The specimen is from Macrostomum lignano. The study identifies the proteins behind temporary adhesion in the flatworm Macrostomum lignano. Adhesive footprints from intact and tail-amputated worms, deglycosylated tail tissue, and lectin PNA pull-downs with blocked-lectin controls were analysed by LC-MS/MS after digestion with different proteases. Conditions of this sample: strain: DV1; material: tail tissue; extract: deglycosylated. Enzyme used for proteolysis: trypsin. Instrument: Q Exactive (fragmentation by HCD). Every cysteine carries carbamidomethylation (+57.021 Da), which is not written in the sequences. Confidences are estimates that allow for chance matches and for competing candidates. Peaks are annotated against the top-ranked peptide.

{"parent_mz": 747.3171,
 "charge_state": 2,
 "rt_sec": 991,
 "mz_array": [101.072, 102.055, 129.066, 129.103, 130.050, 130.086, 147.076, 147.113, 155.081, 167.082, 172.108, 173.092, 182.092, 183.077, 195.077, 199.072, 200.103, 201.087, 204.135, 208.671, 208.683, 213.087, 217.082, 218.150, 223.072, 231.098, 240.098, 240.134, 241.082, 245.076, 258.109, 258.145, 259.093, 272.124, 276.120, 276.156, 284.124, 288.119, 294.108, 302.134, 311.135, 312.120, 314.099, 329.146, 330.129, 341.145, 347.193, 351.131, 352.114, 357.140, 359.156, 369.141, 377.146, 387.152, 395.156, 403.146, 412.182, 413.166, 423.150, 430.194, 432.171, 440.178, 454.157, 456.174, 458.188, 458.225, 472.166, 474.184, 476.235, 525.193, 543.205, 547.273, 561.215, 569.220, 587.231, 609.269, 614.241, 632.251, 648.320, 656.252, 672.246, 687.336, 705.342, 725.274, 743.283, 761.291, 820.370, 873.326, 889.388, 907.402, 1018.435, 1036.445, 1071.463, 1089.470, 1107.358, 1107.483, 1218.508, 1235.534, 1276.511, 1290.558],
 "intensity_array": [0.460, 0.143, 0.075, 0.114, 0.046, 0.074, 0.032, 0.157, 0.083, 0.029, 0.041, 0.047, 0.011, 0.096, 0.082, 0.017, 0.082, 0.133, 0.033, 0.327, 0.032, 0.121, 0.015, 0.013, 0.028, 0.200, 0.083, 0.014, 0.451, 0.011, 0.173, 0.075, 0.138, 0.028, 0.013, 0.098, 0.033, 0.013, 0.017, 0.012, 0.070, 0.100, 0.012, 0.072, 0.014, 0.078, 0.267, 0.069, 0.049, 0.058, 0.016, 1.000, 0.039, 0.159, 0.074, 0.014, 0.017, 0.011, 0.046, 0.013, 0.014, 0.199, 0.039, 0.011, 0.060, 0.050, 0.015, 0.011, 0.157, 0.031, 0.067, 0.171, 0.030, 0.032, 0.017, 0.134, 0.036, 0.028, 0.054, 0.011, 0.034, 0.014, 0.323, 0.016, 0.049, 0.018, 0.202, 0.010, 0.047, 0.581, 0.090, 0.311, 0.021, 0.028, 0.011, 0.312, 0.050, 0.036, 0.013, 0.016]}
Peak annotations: 147.113 y1 | 276.156 y2 | 347.193 y3 | 476.235 y4 | 547.273 y5 | 648.320 y6 | 705.342 y7 | 820.370 y8 | 907.402 y9 | 1036.445 y10 | 1107.483 y11 | 1235.534 y12 | 259.093 b2 | 387.152 b3 | 458.188 b4 | 587.231 b5 | 129.103 y1-18 | 130.086 y1-17 | 258.145 y2-18 | 458.225 y4-18 | 687.336 y7-18 | 889.388 y9-18 | 1018.435 y10-18 | 1089.470 y11-18 | 1218.508 y12-17 | 609.269 y12-18(2+) | 241.082 b2-18 | 369.141 b3-18 | 440.178 b4-18 | 569.220 b5-18 | 656.252 b6-18 | 102.055 a1 | 231.098 a2 | 359.156 a3 | 430.194 a4 | 155.081 internal-TA-18 | 172.108 internal-QA-28 | 173.092 internal-TA | 183.077 internal-AE-18 | 199.072 internal-ES-18 | 200.103 internal-QA | 201.087 internal-AE | 217.082 internal-ES | 240.098 internal-EQ-18 | 258.109 internal-EQ | 272.124 internal-AEA | 284.124 internal-TAE-18 | 288.119 internal-AES | 302.134 internal-TAE | 311.135 internal-EQA-18 | 312.120 internal-EAE-18 | 329.146 internal-EQA | 330.129 internal-EAE | 403.146 internal-AESD | 101.072 imm(Q)
Likeliest peptide: EEQAESDGTAEAEK (0.99)
Molecular formula: C58H92N16O30; Precursor error: +2.1 ppm; Bonds covered: 12 of 13; Neutral mass: 1492.620 Da; Order taken from the database: none